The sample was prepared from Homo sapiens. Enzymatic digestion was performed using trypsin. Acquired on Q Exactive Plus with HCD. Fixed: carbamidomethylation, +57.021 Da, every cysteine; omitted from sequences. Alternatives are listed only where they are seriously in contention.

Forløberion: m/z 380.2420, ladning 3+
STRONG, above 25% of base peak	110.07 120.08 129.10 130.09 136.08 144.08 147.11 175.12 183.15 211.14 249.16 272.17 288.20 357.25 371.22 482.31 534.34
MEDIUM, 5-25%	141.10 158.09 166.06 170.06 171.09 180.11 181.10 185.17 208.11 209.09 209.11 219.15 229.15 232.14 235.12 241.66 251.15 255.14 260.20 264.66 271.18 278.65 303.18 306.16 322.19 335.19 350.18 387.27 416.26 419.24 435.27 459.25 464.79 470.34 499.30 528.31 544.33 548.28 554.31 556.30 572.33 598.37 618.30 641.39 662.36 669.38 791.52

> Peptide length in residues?
Residues: 10.

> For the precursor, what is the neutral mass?
Multiplying (m/z − 1.00728) by 3 gives a neutral mass of 1137.704 Da.

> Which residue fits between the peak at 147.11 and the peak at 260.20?
With a residue mass of 113.08, leucine or isoleucine (L/I) matches the gap of 113.09.

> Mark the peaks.
* 147.11 = y1 +K
* 260.20 = y2 +L
* 357.25 = y3 +P
* 470.34 = y4 +I
* 791.52 = y7 +ALH
* 464.79 = y8++ +H
* 211.14 = b2 +LP
* 419.24 = b4 +HA
* 669.38 = b6 +LH
* 335.19 = b6++
* 129.10 = y1-H2O
* 130.09 = y1-NH3
* 183.15 = a2
* 641.39 = a6
* 306.16 = PHA internal
* 322.19 = HAL internal
* 435.27 = ALHI internal
* 459.25 = HALH internal
* 556.30 = PHALH internal
* 110.07 = imm. H

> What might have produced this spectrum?
LPHALHIPLK [0.95]

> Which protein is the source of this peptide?
Adenylyltransferase and sulfurtransferase MOCS3 (MOCS3, O95396), residues 367 to 376.

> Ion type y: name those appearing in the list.
y1, y2, y3, y4, y7 and y8.

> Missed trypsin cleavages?
The peptide contains none.